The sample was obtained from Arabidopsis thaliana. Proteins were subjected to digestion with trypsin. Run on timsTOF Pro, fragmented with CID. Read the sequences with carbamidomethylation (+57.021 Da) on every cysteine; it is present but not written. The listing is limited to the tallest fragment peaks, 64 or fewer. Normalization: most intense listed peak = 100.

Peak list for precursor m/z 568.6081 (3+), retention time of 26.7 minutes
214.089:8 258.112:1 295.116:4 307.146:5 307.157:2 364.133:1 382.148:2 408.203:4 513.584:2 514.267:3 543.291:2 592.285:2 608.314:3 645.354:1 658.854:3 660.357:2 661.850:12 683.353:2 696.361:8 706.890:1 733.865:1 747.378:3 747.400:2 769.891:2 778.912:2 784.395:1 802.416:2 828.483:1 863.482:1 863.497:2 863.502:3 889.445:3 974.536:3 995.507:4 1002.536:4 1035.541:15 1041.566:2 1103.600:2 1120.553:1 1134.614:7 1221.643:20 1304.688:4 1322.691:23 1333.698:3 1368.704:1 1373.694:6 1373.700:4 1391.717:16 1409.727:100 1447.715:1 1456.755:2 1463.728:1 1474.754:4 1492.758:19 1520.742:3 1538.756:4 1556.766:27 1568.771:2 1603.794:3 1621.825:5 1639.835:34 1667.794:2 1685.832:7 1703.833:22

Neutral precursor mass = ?
1702.802 Da = 3 × (m/z − 1.00728).

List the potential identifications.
{"FM(ox)STSVGDRVSITCK": 0.99}

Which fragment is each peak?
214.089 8 unassigned
258.112 1 unassigned
295.116 4 b2
307.146 5 y2
307.157 2 unassigned
364.133 1 unassigned
382.148 2 b3
408.203 4 unassigned
513.584 2 unassigned
514.267 3 unassigned
543.291 2 unassigned
592.285 2 b11^2+
608.314 3 y5
645.354 1 unassigned
658.854 3 unassigned
660.357 2 unassigned
661.850 12 y12^2+
683.353 2 unassigned
696.361 8 y13-H2O^2+
706.890 1 unassigned
733.865 1 unassigned
747.378 3 unassigned
747.400 2 unassigned
769.891 2 unassigned
778.912 2 unassigned
784.395 1 unassigned
802.416 2 unassigned
828.483 1 unassigned
863.482 1 y7
863.497 2 unassigned
863.502 3 unassigned
889.445 3 unassigned
974.536 3 unassigned
995.507 4 unassigned
1002.536 4 unassigned
1035.541 15 y9
1041.566 2 unassigned
1103.600 2 unassigned
1120.553 1 unassigned
1134.614 7 y10
1221.643 20 y11
1304.688 4 y12-H2O
1322.691 23 y12
1333.698 3 b13-CH4SO
1368.704 1 unassigned
1373.694 6 unassigned
1373.700 4 unassigned
1391.717 16 y13-H2O
1409.727 100 y13
1447.715 1 unassigned
1456.755 2 unassigned
1463.728 1 unassigned
1474.754 4 unassigned
1492.758 19 y14-CH4SO
1520.742 3 unassigned
1538.756 4 y14-H2O
1556.766 27 y14
1568.771 2 unassigned
1603.794 3 unassigned
1621.825 5 unassigned
1639.835 34 unassigned
1667.794 2 unassigned
1685.832 7 unassigned
1703.833 22 precursor

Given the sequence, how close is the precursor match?
The expected m/z is 568.6079, making the error +0.4 ppm.

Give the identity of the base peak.
Peak m/z 1409.727 -> y13: the last 13 residues (STSVGDRVSITCK), charge 1+.

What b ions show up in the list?
b2, b3 and b11.

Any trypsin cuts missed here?
1 in total, after R9.